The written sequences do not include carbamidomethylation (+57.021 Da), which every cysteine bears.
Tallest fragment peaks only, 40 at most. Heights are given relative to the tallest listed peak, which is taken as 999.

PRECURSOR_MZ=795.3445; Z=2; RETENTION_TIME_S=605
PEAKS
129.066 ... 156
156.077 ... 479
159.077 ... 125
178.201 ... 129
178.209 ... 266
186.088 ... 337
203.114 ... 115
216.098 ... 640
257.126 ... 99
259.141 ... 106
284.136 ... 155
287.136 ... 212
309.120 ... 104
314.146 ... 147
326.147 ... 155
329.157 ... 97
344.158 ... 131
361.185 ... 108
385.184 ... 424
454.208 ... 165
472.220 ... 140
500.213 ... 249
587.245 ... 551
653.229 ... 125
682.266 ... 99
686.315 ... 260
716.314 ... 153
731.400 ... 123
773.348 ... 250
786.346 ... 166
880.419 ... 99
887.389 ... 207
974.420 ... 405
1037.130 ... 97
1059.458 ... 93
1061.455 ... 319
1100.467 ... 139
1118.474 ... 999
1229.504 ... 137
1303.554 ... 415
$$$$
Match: SAGAGQGSSNSVSDTGAH
Confidence: 0.99
Modifications: none | Chemical formula: C60H96N22O29 | Share of listed intensity explained: 84% | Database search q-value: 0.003 | Organism: Homo sapiens | Measured neutral mass: 1588.674 Da | Termini: one end was not made by the enzyme
Annotated peaks: 129.07 AG internal | 156.08 y1 | 159.08 b2 | 186.09 GQ internal | 216.10 b3 | 257.13 AGQ internal | 259.14 a4 | 284.14 y3 | 287.14 b4 | 314.15 GAGQ internal | 326.15 b5-H2O | 344.16 b5 | 385.18 y4 | 454.21 b6-H2O | 472.22 b6 | 500.21 y5 | 587.25 y6 | 686.32 y7 | 716.31 y16++ | 773.35 y8 | 786.35 precursor-H2O++ | 887.39 y9 | 974.42 y10 | 1061.46 y11 | 1100.47 y12-H2O | 1118.47 y12 | 1229.50 y13-NH3 | 1303.55 y14

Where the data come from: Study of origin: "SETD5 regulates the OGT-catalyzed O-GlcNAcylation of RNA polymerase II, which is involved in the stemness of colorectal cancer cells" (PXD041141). Organism(s): Homo sapiens. Anti-FLAG immunoprecipitation of SETD5, SDS-PAGE band excision, in-gel tryptic digestion; nanoLC C18 on an Orbitrap Fusion Lumos with HCD and oxonium-ion-triggered EThcD, data-dependent acquisition. Experimental condition: material: cells; genotype: overexpression of Flag-tagged SETD5 and OGT; treatment: Thiamet-G (OGA inhibitor); extract: anti-FLAG immunoprecipitation, SETD5 gel band in-gel tryptic digest. The digesting enzyme was trypsin. MS2 spectra: HCD, acquired on Orbitrap Fusion Lumos.